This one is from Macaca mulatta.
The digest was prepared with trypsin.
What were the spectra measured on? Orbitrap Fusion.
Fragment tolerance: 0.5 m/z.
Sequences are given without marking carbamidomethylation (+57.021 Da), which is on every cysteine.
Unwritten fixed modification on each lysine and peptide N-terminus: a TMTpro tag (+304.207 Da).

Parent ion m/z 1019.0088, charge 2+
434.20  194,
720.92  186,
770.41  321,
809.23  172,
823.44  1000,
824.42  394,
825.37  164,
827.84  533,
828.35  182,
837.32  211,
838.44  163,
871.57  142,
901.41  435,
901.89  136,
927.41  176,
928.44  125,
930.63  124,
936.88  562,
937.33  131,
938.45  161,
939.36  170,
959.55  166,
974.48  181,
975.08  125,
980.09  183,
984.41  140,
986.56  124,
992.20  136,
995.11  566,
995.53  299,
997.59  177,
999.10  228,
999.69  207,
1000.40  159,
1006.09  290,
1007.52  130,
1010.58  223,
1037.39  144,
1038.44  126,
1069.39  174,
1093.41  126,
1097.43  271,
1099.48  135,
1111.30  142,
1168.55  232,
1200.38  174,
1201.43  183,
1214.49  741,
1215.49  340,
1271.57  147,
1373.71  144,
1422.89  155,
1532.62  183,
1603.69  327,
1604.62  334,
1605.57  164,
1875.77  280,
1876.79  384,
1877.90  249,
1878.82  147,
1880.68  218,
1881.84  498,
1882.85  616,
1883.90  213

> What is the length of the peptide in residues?
15 amino acid residues.

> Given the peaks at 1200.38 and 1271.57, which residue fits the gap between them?
For a gap of 71.19, the match is alanine (A), with residue mass 71.04.

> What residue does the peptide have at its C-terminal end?
Arginine, written R.

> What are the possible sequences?
EACTAYVDFMISVAR (0.99)

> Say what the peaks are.
  434.20 b1
  809.23 a5
  823.44 y7
  824.42 y7+i
  837.32 b5
  938.45 y8
  1000.40 b6
  1037.39 y9
  1099.48 b7
  1200.38 y10
  1214.49 b8
  1215.49 b8+i
  1271.57 y11
  1532.62 y13
  1603.69 y14
  1604.62 y14+i

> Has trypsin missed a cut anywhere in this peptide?
None were missed.

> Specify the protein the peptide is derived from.
Neprilysin (MME, F7H3Y6), residues 240 to 254.

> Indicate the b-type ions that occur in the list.
b1, b5, b6, b7 and b8.